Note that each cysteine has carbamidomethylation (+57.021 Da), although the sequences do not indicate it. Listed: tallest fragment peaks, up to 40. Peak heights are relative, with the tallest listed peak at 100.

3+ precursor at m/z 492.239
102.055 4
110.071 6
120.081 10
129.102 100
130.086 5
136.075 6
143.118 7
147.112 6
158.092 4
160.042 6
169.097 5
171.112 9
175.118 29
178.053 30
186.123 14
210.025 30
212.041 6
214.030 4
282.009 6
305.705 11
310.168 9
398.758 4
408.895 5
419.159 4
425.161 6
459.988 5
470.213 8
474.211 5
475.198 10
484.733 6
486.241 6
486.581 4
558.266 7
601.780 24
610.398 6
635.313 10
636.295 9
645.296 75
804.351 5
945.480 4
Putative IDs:
1. GKSSFFSDRGSGSR	0.90
Chemical formula: C61H95N21O22
Monoisotopic mass: 1473.6961 Da
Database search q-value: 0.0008
From protein: ATP-dependent RNA helicase DDX3X (DDX3X, O00571)
Protein positions: 80-93
Precursor neutral mass: 1473.695 Da
Order taken from the database: G1-K2, F6-D8, R9-S13
Assigned peaks: 120.08 (F immonium), 158.09 (y1-NH3), 169.10 (b2-NH3), 175.12 (y1), 186.12 (b2), 310.17 (y6++), 484.73 (y9++), 486.24 (precursor-H2O+++), 558.27 (y10++), 601.78 (y11++), 636.30 (y12-H2O++), 645.30 (y12++), 804.35 (y8-NH3)

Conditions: Species listed for the study: Homo sapiens and Mus musculus. The digestion used trypsin. The spectra were recorded on Q Exactive.